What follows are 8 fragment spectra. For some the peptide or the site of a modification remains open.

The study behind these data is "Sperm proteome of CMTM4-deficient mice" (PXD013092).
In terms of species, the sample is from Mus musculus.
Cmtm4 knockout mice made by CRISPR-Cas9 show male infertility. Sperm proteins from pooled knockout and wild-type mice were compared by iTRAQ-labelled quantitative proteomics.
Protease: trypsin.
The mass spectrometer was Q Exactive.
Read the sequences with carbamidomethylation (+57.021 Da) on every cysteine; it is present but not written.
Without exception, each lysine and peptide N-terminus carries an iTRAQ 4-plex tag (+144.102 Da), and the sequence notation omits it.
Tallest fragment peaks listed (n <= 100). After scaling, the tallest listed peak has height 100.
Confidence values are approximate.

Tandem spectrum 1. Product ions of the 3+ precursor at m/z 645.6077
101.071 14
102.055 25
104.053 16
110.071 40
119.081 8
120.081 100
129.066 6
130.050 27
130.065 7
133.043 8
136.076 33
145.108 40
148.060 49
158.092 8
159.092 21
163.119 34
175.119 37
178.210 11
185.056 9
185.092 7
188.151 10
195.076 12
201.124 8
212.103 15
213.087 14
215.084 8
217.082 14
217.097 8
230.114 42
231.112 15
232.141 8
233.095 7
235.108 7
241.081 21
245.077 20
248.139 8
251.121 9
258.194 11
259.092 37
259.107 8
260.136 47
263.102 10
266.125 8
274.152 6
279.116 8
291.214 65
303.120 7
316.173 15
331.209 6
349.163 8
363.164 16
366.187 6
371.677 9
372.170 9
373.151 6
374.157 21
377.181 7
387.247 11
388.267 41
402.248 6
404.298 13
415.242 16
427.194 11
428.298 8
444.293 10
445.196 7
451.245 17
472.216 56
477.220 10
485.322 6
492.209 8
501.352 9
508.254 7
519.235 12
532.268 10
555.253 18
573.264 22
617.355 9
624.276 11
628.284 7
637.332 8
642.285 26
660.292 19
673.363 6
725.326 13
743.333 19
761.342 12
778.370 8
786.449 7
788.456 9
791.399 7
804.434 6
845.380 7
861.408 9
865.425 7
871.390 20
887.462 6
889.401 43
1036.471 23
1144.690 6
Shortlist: {"DPDTSTQFMTQFDEE": "confident, 99%"}
Explained peaks: F immonium (120.08), b3 (472.22), y1 (148.06), b1 (260.14), b7 (889.40), intact tag (145.11), y2-H2O (259.09), y1-H2O (130.05), b5-H2O (642.29), E immonium (102.06), b8 (1036.47), b4 (573.26), b7-H2O (871.39), b5 (660.29), b6-H2O (743.33), b4-H2O (555.25), M immonium (104.05), Q immonium (101.07), b6 (761.34), a7 (861.41), a1 (232.14), int(TQFD) (492.21), int(TQF) (377.18)

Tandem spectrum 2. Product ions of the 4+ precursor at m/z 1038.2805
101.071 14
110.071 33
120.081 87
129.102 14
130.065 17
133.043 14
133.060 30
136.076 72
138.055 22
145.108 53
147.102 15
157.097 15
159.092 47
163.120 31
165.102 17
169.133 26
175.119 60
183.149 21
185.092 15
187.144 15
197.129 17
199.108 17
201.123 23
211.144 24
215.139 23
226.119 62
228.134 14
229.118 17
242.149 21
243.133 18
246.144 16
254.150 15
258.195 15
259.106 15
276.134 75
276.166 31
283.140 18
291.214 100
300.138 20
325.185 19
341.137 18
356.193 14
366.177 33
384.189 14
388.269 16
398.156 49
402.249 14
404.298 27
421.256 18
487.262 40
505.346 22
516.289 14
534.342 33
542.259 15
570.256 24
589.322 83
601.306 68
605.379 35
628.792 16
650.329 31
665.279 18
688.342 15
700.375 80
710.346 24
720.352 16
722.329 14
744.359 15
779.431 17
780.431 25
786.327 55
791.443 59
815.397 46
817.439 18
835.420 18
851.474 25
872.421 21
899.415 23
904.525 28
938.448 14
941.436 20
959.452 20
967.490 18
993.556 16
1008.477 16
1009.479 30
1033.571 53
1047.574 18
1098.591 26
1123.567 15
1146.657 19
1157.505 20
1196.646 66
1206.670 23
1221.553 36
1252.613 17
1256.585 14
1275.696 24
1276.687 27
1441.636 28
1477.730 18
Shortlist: {"M(+15.99)FMSELSGNVIDICPVGALTSKPYAFTARPWETR selected as M+1": "leaning, 70%", "MFM(+15.99)SELSGNVIDICPVGALTSKPYAFTARPWETR selected as M+1": "doubtful, 20%"}
Explained peaks, assuming the first: F immonium (120.08), Y immonium (136.08), y20²⁺ (1196.65), y1 (175.12), b5 (786.33), intact tag (145.11), W immonium (159.09), y2 (276.17), y21²⁺ (1276.69), y18²⁺ (1098.59), b3 (570.26), b6 (899.42), int(GAL) (242.15), b9 (1157.51), int(PVGA) (325.19), b6-CH4SO (835.42), y12-NH3 (1477.73), y5 (688.34), int(PVG) (254.15), int(SGN) (259.11), a3 (542.26), C(cam) immonium (133.04), b10 (1256.59), b5-CH4SO (722.33), int(VGA) (228.13)

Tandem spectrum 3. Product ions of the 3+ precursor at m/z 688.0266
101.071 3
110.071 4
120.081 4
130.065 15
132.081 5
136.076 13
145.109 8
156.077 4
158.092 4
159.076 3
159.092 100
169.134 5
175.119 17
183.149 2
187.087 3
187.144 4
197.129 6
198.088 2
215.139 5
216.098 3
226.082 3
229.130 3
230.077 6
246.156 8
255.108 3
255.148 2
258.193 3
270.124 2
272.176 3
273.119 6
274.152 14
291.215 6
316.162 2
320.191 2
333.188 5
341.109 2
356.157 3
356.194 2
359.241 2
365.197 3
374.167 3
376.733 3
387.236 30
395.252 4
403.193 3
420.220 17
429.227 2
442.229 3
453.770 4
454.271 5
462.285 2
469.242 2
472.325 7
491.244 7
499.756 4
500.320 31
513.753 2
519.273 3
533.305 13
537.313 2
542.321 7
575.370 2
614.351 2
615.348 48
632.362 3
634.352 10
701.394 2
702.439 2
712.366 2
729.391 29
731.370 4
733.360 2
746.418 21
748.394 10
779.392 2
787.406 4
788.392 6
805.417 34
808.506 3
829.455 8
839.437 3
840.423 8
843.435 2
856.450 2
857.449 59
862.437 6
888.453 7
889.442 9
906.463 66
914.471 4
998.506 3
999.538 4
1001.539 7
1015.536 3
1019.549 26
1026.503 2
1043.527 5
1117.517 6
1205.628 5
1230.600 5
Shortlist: {"ELLDNQWLTGNTLSSAR": "confident, 99%"}
Explained peaks: W immonium (159.09), y9 (906.46), b6 (857.45), b4 (615.35), y8 (805.42), b3 (500.32), b2 (387.24), b5 (729.39), y10 (1019.55), y1 (175.12), y4 (420.22), b1 (274.15), y5 (533.31), y6 (634.35), y7 (748.39), y9-NH3 (889.44), intact tag (145.11), a6 (829.46), b6-NH3 (840.42), y2 (246.16), y10-H2O (1001.54), y9-H2O (888.45), a3 (472.33), int(DN) (230.08), int(LT-H2O) (197.13), int(TGN) (273.12), y8-NH3 (788.39), b7 (1043.53), int(LT) (215.14), y3 (333.19), y11 (1205.63), y8-H2O (787.41), y1-NH3 (158.09), y7-NH3 (731.37), int(LT-CO) (187.14), int(TG) (159.08), b6-H2O (839.44), a7 (1015.54), y4-NH3 (403.19), int(TGNT) (374.17), int(NT) (216.10), Q immonium (101.07), int(TGN-H2O) (255.11), y2-NH3 (229.13), b5-NH3 (712.37), a5 (701.39), a2 (359.24), int(NT-H2O) (198.09), y3-NH3 (316.16), b7-NH3 (1026.50)

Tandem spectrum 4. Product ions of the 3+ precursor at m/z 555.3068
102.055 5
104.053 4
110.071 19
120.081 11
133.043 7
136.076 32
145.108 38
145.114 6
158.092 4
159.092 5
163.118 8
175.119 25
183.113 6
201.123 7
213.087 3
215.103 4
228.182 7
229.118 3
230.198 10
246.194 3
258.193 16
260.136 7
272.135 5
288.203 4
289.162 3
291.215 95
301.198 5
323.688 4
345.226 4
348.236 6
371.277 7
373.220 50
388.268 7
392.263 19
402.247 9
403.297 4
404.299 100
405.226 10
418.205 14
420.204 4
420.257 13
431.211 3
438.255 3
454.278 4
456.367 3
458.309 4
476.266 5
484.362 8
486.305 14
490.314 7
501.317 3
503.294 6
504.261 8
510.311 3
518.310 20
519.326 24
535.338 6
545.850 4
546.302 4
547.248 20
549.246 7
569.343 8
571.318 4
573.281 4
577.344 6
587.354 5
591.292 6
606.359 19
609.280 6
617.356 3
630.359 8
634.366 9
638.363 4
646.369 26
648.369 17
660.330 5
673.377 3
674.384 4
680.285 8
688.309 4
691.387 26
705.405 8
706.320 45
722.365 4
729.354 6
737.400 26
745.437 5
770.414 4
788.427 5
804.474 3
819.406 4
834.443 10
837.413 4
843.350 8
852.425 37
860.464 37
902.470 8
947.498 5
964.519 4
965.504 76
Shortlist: {"PYIQVDIGGGQTK": "fairly confident, 90%"}
Explained peaks: y1 (291.22), intact tag (145.11), b6 (860.46), Y immonium (136.08), y6 (691.39), b4 (646.37), b3 (518.31), y2 (392.26), b2 (405.23), y5 (634.37), y8-NH3 (902.47), y11²⁺ (630.36), a3 (490.31), y3-NH3 (503.29), y4 (577.34), b5 (745.44), y6-H2O (673.38), y7 (804.47)

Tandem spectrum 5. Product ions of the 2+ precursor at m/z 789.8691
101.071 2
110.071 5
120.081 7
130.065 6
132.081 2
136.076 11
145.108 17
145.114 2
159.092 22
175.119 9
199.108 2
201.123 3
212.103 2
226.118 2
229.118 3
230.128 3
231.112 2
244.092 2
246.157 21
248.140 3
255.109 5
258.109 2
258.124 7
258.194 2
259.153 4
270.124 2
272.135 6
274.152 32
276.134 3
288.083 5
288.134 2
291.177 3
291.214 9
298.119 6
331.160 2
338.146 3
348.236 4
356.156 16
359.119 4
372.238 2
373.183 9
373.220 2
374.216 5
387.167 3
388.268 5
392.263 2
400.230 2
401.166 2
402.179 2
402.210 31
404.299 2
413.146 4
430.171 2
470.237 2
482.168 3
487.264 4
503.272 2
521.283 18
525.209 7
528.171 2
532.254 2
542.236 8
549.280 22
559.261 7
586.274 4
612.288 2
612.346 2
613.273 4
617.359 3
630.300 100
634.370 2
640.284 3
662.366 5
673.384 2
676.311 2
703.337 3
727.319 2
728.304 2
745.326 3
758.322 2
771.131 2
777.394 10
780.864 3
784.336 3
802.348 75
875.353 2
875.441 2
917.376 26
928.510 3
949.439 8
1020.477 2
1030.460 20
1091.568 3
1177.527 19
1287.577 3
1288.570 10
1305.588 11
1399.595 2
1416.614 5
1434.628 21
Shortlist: {"EQFLDGDAWTN(-17.03)R": "leaning, 75%", "anything else": "doubtful, 25%"}
Explained peaks: y5 (630.30), y7 (802.35), b1 (274.15), b2 (402.21), y8 (917.38), W immonium (159.09), b3 (549.28), a1 (246.16), y9 (1030.46), y10 (1177.53), a3 (521.28), intact tag (145.11), y3-NH3 (356.16), y11 (1305.59), b5 (777.39), y11-NH3 (1288.57), y3 (373.18), y1 (175.12), b7 (949.44), y4-NH3 (542.24), F immonium (120.08), y4 (559.26), int(AW) (258.12), y2 (272.14), a2 (374.22), y2-NH3 (255.11), b4 (662.37), int(DGD) (288.08), y5-NH3 (613.27), int(DGDA) (359.12), int(QF-CO) (248.14), int(LD-CO) (201.12), y6 (745.33), y11-H2O (1287.58), int(LD) (229.12), int(AW-CO) (230.13), int(QF) (276.13), p-H2O²⁺ (780.86), y7-H2O (784.34), int(LDGD) (401.17), int(GDAW) (430.17), y6-NH3 (728.30), b3-NH3 (532.25), y5-H2O (612.29), Q immonium (101.07), int(WT) (288.13), a4 (634.37), b8 (1020.48), int(WT-H2O) (270.12), int(GDA) (244.09), y6-H2O (727.32)

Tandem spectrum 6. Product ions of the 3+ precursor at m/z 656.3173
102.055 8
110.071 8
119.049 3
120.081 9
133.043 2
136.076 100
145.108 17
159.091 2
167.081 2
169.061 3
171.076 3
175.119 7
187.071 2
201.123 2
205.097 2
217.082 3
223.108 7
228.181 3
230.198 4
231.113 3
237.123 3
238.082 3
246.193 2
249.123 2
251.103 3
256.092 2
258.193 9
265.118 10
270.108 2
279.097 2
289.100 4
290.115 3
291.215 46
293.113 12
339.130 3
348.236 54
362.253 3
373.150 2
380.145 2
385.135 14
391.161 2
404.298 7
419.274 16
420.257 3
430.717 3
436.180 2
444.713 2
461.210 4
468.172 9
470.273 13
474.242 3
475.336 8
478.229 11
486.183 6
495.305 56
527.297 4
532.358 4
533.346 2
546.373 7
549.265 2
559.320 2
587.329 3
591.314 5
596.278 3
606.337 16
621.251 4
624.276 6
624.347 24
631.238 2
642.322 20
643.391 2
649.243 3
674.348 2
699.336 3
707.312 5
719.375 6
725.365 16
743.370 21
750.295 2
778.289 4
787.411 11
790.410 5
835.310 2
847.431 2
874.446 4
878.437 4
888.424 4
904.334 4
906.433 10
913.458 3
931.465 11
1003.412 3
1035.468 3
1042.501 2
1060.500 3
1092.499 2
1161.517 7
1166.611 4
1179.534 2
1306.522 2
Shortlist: {"LPN(+0.98)GDTYEGSYEFGK selected as M+1": "fairly confident, 90%"}
Explained peaks: Y immonium (136.08), y3 (495.31), y2 (348.24), y1 (291.22), y4 (624.35), b6 (743.37), b5 (642.32), intact tag (145.11), b6-H2O (725.37), y4-H2O (606.34), int(PN(+0.98)GD) (385.14), b3 (470.27), int(YE) (293.11), y5 (787.41), y7 (931.47), b7 (906.43), int(TY) (265.12), F immonium (120.08), b1 (258.19), E immonium (102.06), int(SY-CO) (223.11), b10-H2O (1161.52), int(PN(+0.98)GDT) (486.18), a1 (230.20), b7-H2O (888.42), y6 (874.45), b4 (527.30), a7 (878.44), y8 (1060.50), int(PN(+0.98)GDTY) (649.24), b8 (1035.47), int(EG-H2O) (169.06), int(TY-CO) (237.12), int(DT) (217.08), int(SY) (251.10), y7-H2O (913.46), y8-H2O (1042.50), b9 (1092.50), int(FG) (205.10), int(PN(+0.98)G) (270.11), int(DTY) (380.15), b10 (1179.53), int(EG) (187.07)

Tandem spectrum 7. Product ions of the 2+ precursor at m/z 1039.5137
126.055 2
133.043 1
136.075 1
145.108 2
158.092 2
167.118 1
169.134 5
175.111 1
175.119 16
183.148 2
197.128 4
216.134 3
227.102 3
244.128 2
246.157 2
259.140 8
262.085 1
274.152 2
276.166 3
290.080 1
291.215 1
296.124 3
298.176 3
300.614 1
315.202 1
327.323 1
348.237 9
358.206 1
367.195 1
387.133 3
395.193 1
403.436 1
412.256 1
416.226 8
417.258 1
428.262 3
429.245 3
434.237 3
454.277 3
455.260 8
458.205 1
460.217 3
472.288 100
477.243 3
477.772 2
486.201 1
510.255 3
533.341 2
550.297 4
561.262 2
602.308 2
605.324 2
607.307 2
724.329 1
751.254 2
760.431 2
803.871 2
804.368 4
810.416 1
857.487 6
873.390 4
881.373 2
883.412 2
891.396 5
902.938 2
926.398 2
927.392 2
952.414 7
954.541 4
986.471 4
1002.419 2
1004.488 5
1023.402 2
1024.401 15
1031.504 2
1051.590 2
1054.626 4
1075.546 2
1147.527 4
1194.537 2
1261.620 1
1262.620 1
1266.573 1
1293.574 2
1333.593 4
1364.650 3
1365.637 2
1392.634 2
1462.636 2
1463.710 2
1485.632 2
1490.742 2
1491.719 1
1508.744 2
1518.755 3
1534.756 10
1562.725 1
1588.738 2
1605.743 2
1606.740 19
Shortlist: {"EGETYYDVVAVVDPVTR, carrying a sodium ion in place of a proton (+21.982 Da) at an undetermined site": "fairly confident, 90%"}
Explained peaks: y4 (472.29), b13 (1606.74), y1 (175.12), b7 (1024.40), y4-NH3 (455.26), y2-NH3 (259.14), int(PV-CO) (169.13), y10 (1054.63), int(PV) (197.13), y2 (276.17), a11 (1364.65), b3 (460.22), y4-H2O (454.28), int(PVT) (298.18), b4 (561.26), y16²⁺ (902.94), a1 (246.16), intact tag (145.11), y1-NH3 (158.09), b10 (1293.57), b1 (274.15), b13-H2O (1588.74), a12 (1463.71), b11 (1392.63), Y immonium (136.08), b12 (1491.72), y3-NH3 (358.21), b5 (724.33)

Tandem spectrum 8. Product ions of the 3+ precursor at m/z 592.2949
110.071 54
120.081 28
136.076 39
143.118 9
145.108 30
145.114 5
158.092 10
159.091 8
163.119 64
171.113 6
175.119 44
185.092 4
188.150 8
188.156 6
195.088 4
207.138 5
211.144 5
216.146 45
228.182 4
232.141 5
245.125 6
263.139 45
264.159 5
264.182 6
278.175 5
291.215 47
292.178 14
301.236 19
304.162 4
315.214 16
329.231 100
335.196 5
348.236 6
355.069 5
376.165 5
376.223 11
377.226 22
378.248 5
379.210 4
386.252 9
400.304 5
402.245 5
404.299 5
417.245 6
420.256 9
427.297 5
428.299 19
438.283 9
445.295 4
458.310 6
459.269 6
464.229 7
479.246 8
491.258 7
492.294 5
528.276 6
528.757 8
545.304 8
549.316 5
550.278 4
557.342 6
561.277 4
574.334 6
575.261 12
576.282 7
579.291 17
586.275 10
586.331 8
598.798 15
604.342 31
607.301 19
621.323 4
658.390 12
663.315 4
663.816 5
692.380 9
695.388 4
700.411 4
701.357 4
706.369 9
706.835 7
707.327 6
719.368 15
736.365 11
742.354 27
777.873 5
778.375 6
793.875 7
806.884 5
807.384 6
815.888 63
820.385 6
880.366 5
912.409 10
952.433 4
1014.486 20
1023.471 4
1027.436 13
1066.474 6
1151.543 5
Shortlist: {"FASEIAGVDDLGTTGR with a sodium ion in place of a proton (+21.982 Da) (unlocalised)": "fairly confident, 90%"}
Explained peaks: y1 (175.12), y6 (604.34), intact tag (145.11), F immonium (120.08), y15²⁺ (742.35), b4 (579.29), y7 (719.37), y12²⁺ (598.80), b1 (292.18), y1-NH3 (158.09), b5 (692.38), y6-H2O (586.33), y14²⁺ (706.84), y5 (491.26), a1 (264.18), y11-NH3 (1066.47), y2 (232.14), y13²⁺ 13C (663.82), b4-H2O (561.28), y7-H2O (701.36), y13²⁺ (663.32)